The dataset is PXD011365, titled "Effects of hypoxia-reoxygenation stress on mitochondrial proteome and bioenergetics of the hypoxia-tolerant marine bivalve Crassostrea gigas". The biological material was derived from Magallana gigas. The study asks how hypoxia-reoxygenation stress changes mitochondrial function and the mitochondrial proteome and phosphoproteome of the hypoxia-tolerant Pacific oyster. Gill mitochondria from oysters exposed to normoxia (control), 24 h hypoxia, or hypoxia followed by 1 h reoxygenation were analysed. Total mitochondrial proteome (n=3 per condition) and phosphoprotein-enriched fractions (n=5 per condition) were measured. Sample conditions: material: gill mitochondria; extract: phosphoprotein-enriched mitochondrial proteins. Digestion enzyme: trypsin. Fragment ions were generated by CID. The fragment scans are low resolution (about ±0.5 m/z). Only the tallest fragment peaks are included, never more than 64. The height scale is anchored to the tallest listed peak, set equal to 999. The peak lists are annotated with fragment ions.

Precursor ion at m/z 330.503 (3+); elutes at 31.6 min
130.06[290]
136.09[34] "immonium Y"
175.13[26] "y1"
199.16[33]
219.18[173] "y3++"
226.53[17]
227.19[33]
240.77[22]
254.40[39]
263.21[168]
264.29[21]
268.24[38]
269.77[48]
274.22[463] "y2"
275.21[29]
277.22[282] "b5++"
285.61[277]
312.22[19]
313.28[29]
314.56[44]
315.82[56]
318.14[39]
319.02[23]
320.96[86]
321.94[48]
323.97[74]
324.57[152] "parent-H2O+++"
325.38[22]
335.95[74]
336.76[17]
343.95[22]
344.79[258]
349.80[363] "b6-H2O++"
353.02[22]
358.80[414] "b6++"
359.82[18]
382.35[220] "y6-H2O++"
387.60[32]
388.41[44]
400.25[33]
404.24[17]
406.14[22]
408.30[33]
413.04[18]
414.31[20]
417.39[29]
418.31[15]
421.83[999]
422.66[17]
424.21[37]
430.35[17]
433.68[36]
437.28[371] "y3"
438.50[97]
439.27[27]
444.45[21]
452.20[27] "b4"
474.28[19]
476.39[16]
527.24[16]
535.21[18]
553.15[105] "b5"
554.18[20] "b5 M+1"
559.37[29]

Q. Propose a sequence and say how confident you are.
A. AHGWTYVR (good, 85%)

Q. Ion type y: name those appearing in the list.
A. y1, y2 and y3.